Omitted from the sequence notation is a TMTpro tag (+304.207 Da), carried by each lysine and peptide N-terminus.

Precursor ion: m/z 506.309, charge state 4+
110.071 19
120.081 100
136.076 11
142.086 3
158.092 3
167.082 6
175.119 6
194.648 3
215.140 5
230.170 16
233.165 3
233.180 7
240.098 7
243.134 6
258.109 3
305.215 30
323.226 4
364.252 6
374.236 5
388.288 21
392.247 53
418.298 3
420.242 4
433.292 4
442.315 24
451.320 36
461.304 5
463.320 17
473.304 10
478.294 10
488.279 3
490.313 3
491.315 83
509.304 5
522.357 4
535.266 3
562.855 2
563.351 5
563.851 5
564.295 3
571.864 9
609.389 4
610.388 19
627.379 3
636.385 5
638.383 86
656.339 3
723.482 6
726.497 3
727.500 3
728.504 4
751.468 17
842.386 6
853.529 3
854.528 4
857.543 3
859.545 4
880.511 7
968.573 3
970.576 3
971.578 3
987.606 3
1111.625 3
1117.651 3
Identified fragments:
451.320  y1 +K
442.315  y2++ +K
571.864  y4++ +QM
636.385  y5++ +E
392.247  b1 +S
491.315  b2 +V
638.383  b3 +F
751.468  b4 +L
880.511  b5 +E
563.351  y4-NH3++
627.379  y5-H2O++
473.304  b2-H2O
364.252  a1
463.320  a2
610.388  a3
215.140  internal-LE-CO
240.098  internal-EQ-H2O
243.134  internal-LE
258.109  internal-EQ
120.081  F immonium
305.215  whole tag
563.851  y4-NH3++ isotope
Call: SVFLEQMKK
Estimated probability: 99%
PTMs: only the fixed ones; Elemental formula: C74[13C]21H159N15[15N]6O23S; Explained intensity: 72%; Bonds covered: 7 of 8; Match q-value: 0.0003; From protein: eIF5-mimic protein 2 (BZW1, Q7L1Q6); Residues: 391-399; Species: Homo sapiens; Precursor neutral mass: 2021.207 Da

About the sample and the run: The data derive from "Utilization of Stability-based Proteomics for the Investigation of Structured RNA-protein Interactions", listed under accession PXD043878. Source species: Homo sapiens. Sample details: strain: LNCaP; material: nuclear lysate. enzyme=trypsin. Fragment spectra were generated by HCD and measured on Orbitrap Exploris 480.